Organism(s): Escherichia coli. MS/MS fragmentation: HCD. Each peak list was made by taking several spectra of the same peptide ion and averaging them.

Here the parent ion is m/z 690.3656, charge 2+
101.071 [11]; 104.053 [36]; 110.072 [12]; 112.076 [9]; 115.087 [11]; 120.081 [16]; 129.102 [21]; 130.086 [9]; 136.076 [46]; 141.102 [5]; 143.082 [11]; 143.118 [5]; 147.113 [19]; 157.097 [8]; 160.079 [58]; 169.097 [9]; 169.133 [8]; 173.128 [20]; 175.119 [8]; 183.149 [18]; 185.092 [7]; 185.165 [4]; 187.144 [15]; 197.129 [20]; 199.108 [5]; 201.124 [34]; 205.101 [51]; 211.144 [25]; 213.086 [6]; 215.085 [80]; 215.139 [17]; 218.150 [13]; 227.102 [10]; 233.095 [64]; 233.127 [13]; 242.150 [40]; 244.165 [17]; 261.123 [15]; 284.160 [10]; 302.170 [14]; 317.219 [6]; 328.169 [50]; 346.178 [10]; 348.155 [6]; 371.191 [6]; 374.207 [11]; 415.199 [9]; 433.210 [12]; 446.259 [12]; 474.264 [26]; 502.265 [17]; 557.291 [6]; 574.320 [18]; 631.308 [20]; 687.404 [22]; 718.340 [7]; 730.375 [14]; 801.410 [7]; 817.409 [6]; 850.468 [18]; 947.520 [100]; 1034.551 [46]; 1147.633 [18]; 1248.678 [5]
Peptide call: MTLSPYLQEVAK, probability 0.99
PTMs: none | Elemental formula: C62H102N14O19S | Monoisotopic mass: 1378.7166 Da | Protein: Peptide chain release factor RF3 (prfC, P0A7I4) | Protein positions: 1-12 | Protein's organism: Escherichia coli | Order taken from the database: none
Annotation: {"147.113": "y1", "218.150": "y2", "317.219": "y3", "446.259": "y4", "574.320": "y5", "687.404": "y6", "850.468": "y7", "947.520": "y8", "474.264": "y8++", "1034.551": "y9", "1147.633": "y10", "1248.678": "y11", "233.095": "b2", "346.178": "b3", "433.210": "b4", "129.102": "y1-H2O", "130.086": "y1-NH3", "201.124": "y2-NH3", "557.291": "y5-NH3", "215.085": "b2-H2O", "328.169": "b3-H2O", "415.199": "b4-H2O", "205.101": "a2", "157.097": "internal-SP-CO", "185.092": "internal-SP", "187.144": "internal-TL-CO", "197.129": "internal-TL-H2O", "215.139": "internal-TL", "233.127": "internal-PY-CO", "242.150": "internal-LQ", "261.123": "internal-PY", "284.160": "internal-TLS-H2O", "302.170": "internal-TLS", "348.155": "internal-SPY", "371.191": "internal-LQE", "374.207": "internal-PYL", "502.265": "internal-PYLQ", "631.308": "internal-PYLQE", "730.375": "internal-PYLQEV", "101.071": "imm Q", "104.053": "imm M", "136.076": "imm Y"}